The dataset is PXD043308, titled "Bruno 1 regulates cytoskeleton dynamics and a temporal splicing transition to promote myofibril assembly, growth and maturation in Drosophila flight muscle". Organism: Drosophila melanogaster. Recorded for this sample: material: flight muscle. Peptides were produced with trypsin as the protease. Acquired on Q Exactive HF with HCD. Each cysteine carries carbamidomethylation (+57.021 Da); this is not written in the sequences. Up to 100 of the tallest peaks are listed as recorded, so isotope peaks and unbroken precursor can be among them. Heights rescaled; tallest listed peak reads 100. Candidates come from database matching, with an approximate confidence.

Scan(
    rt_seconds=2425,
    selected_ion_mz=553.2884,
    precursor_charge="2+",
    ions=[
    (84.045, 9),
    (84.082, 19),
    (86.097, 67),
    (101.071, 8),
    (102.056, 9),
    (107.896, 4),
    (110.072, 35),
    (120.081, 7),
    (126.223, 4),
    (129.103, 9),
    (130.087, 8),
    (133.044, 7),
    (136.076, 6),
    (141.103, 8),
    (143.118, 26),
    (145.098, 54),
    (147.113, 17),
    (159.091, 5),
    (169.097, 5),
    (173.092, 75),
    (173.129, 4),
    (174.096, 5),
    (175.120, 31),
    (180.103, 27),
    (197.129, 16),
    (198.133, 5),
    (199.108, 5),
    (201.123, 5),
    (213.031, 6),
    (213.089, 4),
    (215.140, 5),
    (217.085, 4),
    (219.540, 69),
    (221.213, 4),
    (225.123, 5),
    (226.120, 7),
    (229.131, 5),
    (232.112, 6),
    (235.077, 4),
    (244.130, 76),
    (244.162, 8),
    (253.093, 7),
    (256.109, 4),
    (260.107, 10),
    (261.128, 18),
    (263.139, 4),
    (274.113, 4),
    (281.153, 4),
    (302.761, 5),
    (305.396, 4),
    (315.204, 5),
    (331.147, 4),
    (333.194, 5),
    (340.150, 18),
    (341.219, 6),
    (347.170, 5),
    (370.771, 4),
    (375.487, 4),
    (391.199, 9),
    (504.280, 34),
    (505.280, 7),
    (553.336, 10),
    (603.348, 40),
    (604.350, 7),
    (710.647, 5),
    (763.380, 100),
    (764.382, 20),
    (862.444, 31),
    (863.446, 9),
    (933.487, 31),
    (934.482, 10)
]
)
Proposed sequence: TAAVCVITDR
Match confidence: 0.99
Close rivals: none in contention
Mass error: +2.3 ppm
Share of listed intensity explained: 60%
Source protein: Luciferin 4-monooxygenase (pdgy, Q9VXZ8)
Residues the ladder does not order: T1-A2, T8-D9
Matched peaks: 763.380 = y6, 244.130 = b3, 173.092 = b2, 86.097 = imm(L/I), 145.098 = a2, 603.348 = y5, 504.280 = y4, 933.487 = y8, 175.120 = y1, 862.444 = y7, 764.382 = y6 M+1, 197.129 = internal-IT-H2O, 260.107 = internal-VC, 934.482 = y8 M+1, 391.199 = y3, 863.446 = y7 M+1, 505.280 = y4 M+1, 604.350 = y5 M+1, 133.044 = imm(C(cam)), 226.120 = b3-H2O, 232.112 = internal-VC-CO, 198.133 = internal-IT-H2O M+1, 174.096 = b2 M+1, 215.140 = internal-IT, 331.147 = internal-AVC